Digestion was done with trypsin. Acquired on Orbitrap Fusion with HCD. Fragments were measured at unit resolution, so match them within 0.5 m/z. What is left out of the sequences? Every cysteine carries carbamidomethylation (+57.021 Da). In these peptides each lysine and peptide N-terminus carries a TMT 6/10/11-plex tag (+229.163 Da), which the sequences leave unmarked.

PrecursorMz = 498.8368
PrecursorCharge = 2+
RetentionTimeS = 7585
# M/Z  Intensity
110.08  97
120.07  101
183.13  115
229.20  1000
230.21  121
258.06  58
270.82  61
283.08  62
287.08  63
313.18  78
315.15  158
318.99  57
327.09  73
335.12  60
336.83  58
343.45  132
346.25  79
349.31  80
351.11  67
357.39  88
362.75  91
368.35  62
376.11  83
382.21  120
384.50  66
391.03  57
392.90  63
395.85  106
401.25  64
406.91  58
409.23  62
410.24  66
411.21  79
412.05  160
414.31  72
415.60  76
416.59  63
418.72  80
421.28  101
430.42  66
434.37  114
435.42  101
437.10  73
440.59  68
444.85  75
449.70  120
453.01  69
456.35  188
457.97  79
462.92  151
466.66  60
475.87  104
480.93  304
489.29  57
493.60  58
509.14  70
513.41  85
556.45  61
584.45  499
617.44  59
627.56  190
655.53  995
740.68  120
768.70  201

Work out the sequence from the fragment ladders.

For the precursor at m/z 498.8368 in charge state 2+, the neutral mass is 995.659 Da.

b ladder, starting at 1.007 for a proton, read from the N-terminus:
b1 343.45: +342.44 = L/I with the terminal +229.16
b2 456.35: +112.90 = L/I
b3 513.41: +57.06 = G
b4 584.45: +71.04 = A
b5 655.53: +71.08 = A
b6 768.70: +113.17 = L/I
Taking water and the last b ion from MH+ leaves 209.96 = a gap, perhaps L/I + P

What the steps support is LLGAAL[209.96]; they leave the rest open. L stands for leucine or isoleucine, which have the same mass.

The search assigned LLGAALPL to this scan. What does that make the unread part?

PL accounts for the 209.96 gap (calc. 210.137).
The peptide's calculated mass is 995.658 Da.

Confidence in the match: very strong, 98%
Peak labels: y2 at 229.20; b1 at 343.45; b2 at 456.35; b3 at 513.41; a4 at 556.45; b4 at 584.45; b5 at 655.53; b6 at 768.70